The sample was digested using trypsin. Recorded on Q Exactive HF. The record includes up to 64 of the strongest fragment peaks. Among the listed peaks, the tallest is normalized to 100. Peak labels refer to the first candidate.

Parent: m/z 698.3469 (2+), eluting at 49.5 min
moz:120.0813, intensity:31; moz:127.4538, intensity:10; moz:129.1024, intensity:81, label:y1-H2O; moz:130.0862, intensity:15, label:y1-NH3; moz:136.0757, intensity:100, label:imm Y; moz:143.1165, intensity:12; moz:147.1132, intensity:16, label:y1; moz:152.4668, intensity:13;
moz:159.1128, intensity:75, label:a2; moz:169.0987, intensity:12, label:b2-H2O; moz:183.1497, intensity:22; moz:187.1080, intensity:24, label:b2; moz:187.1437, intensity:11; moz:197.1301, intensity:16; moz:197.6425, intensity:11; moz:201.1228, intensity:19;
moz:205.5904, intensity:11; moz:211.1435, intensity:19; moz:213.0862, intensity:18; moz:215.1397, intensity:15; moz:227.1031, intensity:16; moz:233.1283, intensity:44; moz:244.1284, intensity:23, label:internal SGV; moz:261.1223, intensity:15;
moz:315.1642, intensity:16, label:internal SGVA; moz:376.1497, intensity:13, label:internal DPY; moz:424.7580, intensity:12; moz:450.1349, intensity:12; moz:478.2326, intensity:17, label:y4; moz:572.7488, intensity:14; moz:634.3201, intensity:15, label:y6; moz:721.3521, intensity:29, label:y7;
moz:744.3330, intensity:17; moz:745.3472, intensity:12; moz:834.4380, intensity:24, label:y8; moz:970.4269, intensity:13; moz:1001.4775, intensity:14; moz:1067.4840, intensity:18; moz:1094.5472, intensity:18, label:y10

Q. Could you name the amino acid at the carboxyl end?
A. It is lysine (K).

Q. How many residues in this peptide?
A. 13 residues in total.

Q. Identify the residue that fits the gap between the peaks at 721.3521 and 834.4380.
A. The spacing of 113.0859 matches leucine or isoleucine (L/I), whose residue mass is 113.0841.

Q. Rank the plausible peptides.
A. SVDPYLSGVAMEK (prob. 99%)

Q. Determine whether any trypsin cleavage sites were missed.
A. No.

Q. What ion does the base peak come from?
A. The signal at m/z 136.0757 corresponds to imm Y, namely the immonium ion of tyrosine.

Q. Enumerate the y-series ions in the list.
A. y1, y4, y6, y7, y8 and y10.